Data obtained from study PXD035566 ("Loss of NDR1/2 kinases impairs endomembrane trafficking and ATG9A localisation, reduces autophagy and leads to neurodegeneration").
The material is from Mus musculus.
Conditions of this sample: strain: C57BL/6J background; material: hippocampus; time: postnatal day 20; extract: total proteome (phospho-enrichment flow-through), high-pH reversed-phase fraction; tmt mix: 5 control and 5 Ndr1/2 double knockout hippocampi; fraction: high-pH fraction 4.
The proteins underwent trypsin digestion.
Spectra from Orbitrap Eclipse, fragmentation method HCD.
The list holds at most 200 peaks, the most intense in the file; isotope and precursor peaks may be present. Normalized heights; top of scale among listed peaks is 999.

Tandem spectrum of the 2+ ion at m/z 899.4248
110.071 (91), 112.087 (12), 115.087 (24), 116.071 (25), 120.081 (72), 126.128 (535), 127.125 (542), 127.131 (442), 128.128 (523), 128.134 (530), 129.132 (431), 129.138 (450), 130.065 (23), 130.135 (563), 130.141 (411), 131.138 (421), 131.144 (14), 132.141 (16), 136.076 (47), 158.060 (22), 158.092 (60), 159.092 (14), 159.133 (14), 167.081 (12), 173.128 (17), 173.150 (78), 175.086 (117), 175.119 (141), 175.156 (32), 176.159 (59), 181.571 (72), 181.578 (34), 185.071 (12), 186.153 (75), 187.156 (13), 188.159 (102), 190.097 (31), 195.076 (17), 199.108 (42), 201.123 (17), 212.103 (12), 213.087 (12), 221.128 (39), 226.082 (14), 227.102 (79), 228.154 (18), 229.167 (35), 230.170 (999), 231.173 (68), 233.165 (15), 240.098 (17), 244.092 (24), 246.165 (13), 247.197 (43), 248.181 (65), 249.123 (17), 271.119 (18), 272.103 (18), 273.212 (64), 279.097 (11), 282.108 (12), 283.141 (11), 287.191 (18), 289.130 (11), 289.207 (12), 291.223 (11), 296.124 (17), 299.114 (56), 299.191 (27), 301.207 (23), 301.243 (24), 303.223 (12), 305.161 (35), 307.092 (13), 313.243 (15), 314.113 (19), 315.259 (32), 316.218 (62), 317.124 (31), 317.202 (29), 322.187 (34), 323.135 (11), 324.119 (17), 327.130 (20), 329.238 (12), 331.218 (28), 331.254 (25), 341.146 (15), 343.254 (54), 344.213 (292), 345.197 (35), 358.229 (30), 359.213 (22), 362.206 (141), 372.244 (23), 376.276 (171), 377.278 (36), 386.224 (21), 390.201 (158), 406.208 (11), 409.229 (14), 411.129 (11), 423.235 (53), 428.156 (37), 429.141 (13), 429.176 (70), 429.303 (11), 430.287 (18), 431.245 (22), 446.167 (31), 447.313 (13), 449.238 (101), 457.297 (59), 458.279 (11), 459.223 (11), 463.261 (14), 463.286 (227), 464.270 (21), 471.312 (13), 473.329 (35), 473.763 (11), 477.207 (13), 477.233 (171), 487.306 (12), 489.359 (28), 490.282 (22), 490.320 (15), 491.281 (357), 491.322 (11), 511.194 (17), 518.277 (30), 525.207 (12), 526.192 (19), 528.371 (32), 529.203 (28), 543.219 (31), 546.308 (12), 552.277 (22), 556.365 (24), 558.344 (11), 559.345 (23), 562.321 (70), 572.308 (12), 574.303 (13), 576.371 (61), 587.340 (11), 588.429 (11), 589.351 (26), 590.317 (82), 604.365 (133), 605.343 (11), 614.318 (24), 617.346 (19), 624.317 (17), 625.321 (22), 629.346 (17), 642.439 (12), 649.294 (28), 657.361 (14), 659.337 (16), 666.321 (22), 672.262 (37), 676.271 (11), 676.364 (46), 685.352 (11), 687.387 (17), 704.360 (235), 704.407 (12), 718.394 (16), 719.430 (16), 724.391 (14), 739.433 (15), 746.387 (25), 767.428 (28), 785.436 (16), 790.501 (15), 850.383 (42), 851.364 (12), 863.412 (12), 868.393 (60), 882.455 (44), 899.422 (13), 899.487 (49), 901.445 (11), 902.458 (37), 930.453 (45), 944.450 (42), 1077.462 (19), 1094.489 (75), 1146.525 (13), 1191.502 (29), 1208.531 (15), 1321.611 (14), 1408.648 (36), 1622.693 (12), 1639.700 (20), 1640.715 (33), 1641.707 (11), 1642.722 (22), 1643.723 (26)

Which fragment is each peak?
175.119 y1 +R, 322.187 y2 +F, 423.235 y3 +T, 552.277 y4 +E, 666.321 y5 +N, 868.393 y6 +W(+15.99), 1094.489 y8 +PE, 1208.531 y9 +N, 1321.611 y10 +L, 1408.648 y11 +S, 390.201 b1 +(+229.16)-C(+57.02), 477.233 b2 +S, 590.317 b3 +L, 704.360 b4 +N, 930.453 b6 +PE, 158.092 y1-17, 305.161 y2-17, 406.208 y3-17, 649.294 y5-17, 850.383 y6-18, 851.364 y6-17, 1077.462 y8-17, 1191.502 y9-17, 459.223 b2-18, 572.308 b3-18, 362.206 a1, 449.238 a2, 562.321 a3, 676.364 a4, 902.458 a6, 899.422 p^2, 323.135 int(NPE-18), 341.146 int(NPE), 428.156 int(EW(+15.99)N-18), 429.176 int(PEW(+15.99)), 446.167 int(EW(+15.99)N), 543.219 int(NPEW(+15.99)), 672.262 int(PEW(+15.99)NE), 112.087 imm(R-17), 120.081 imm(F), 159.092 imm(W), 230.170 intact tag, 126.128 reporter, 127.125 reporter, 127.131 reporter, 128.128 reporter, 128.134 reporter, 129.132 reporter, 129.138 reporter, 130.135 reporter, 130.141 reporter, 131.138 reporter, 131.144 reporter, 132.141 reporter isotope, 231.173 intact tag isotope

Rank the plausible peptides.
(+229.16)-C(+57.02)SLNPEW(+15.99)NETFR, 0.90